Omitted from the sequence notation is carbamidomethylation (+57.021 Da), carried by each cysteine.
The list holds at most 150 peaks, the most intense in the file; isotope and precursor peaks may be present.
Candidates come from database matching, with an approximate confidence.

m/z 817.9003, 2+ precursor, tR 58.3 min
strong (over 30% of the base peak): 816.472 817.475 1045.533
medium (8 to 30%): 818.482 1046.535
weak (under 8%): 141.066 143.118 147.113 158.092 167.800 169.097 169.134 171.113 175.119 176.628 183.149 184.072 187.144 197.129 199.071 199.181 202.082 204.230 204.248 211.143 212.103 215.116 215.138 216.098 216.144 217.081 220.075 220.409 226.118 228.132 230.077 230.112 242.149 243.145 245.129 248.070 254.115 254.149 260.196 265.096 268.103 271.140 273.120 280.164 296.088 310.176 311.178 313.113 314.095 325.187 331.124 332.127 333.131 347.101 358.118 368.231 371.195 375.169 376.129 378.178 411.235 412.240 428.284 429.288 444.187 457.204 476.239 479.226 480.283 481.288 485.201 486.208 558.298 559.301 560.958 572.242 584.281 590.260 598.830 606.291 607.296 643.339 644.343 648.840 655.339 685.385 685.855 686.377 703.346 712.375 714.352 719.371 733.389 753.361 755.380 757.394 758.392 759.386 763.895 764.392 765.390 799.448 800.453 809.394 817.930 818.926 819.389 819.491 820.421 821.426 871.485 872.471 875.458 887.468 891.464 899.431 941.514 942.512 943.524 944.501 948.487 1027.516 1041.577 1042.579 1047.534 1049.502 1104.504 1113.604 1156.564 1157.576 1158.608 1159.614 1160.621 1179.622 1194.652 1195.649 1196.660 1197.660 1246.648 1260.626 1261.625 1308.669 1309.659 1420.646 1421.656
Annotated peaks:
147.11 y1
187.14 a2
197.13 b2-H2O
212.10 internal-GAT-H2O
215.14 b2
216.14 b2 iso1
226.12 internal-PGA
230.11 internal-GAT
260.20 y2
347.10 internal-GCE
358.12 internal-CSQ-H2O
375.17 b3
376.13 internal-CSQ
444.19 b4-H2O
572.24 b5-H2O
590.26 b5
606.29 y5
607.30 y5 iso1
719.37 y6
820.42 y7
821.43 y7 iso1
891.46 y8
948.49 y9
1027.52 y10-H2O
1045.53 y10
1046.54 y10 iso1
1047.53 y10 iso2
1156.56 y11-NH3
1157.58 y11-NH3 iso1
1260.63 y12
1261.63 y12 iso1
1420.65 y13
1421.66 y13 iso1
First choice: TLCSQPGATIGCEIK (confidence 0.99)
PTMs: only the fixed ones | Chemical formula: C67H115N19O24S2 | Error: +3.5 ppm | Backbone bonds with an ion: 10 of 14 | Organism: Homo sapiens | Neutral mass: 1633.786 Da | Stretches of unproven order: T1-L2, S4-Q5, G11-E13

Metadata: Taxonomy: Homo sapiens. Experimental condition: strain: NB4; material: cells; medium: RPMI-1640; method: label-free nanoLC-MS/MS, Q Exactive, Top10 HCD. Ion dissociation was performed by HCD.